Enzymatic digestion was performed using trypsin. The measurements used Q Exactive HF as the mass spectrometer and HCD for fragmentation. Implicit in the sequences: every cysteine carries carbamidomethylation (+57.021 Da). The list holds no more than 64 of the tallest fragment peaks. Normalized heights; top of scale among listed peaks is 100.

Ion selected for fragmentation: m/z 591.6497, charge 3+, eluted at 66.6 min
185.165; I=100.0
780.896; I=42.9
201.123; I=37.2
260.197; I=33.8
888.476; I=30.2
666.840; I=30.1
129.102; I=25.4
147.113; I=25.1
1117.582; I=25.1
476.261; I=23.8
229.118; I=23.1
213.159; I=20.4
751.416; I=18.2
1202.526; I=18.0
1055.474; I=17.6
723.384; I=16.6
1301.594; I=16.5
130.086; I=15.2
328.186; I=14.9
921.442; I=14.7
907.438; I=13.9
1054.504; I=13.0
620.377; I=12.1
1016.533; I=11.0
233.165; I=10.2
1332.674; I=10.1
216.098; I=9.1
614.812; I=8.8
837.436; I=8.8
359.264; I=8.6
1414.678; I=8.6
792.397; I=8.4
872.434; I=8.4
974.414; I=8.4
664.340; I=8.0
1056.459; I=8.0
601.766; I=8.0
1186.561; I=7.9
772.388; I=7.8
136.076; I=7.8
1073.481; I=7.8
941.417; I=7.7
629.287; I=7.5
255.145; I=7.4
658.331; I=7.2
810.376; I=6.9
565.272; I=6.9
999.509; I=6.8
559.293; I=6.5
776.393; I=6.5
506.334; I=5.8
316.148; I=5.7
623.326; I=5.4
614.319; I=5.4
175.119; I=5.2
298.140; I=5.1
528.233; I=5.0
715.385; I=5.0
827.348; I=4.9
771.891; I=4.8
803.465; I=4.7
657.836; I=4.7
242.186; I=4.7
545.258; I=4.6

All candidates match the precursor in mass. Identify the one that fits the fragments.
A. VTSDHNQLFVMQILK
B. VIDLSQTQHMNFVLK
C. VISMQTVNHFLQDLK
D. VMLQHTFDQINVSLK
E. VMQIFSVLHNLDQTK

Pick B, VIDLSQTQHMNFVLK. Matched b and y fragment ions: 4 for A, 19 for B, 6 for C, 5 for D and 2 for E.

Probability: 99%
Explained peaks: y1-H2O = 129.102; y1-NH3 = 130.086; y1 = 147.113; a2 = 185.165; internal LS = 201.123; b2 = 213.159; internal SQ = 216.098; internal ID = 229.118; y2-H2O = 242.186; y2 = 260.197; internal DLS-H2O = 298.140; internal DLS = 316.148; b3 = 328.186; y3 = 359.264; y4 = 506.334; y9++ = 559.293; y10-H2O++ = 614.319; y10-NH3++ = 614.812; y5 = 620.377; y10++ = 623.326; y11-H2O++ = 657.836; y11-NH3++ = 658.331; y11++ = 666.840; y12++ = 723.384; y6 = 751.416; y13-H2O++ = 771.891; y13-NH3++ = 772.388; y13++ = 780.896; y14++ = 837.436; y7 = 888.476; y8-NH3 = 999.509; y8 = 1016.533; y9 = 1117.582; y11 = 1332.674; b12 = 1414.678